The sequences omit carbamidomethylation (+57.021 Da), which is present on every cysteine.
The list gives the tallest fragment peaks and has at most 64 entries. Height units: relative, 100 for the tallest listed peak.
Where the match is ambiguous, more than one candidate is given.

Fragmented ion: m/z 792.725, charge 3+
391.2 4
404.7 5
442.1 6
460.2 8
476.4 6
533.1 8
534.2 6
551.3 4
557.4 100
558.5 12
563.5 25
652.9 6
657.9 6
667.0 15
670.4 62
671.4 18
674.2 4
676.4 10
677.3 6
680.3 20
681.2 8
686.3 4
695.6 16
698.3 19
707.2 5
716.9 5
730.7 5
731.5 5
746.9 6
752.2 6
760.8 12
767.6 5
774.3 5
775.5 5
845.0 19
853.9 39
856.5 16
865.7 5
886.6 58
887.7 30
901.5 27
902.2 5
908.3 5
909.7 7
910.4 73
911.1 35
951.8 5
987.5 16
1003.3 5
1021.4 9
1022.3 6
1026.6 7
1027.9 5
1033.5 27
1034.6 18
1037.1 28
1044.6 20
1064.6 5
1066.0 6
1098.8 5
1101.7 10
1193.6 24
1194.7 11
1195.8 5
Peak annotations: 460.2 -> y4; 557.4 -> y5; 670.4 -> y6; 856.5 -> y8; 1044.6 -> y10; 667.0 -> b12(2+); 695.6 -> b13(2+); 760.8 -> b14(2+); 853.9 -> b16(2+); 910.4 -> b17(2+); 1037.1 -> b20(2+); 1101.7 -> b21(2+); 1026.6 -> y10-18; 845.0 -> b16-18(2+); 901.5 -> b17-18(2+); 676.4 -> a6; 987.5 -> y9 or b19(2+); 558.5 -> y5 M+1; 671.4 -> y6 M+1
Interpretation: VDKETMEMLAALGMADLPGVER, probable
Chemical formula: C100H170N26O34S3
Backbone bonds with an ion: 8 of 21

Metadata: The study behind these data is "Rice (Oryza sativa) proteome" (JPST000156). This one is from Oryza sativa. Experimental condition: material: undifferentiated cultured cells; extract: tryptic digest. The protease used was trypsin. MS instrument: LTQ Orbitrap. Fragment tolerance: 0.5 m/z.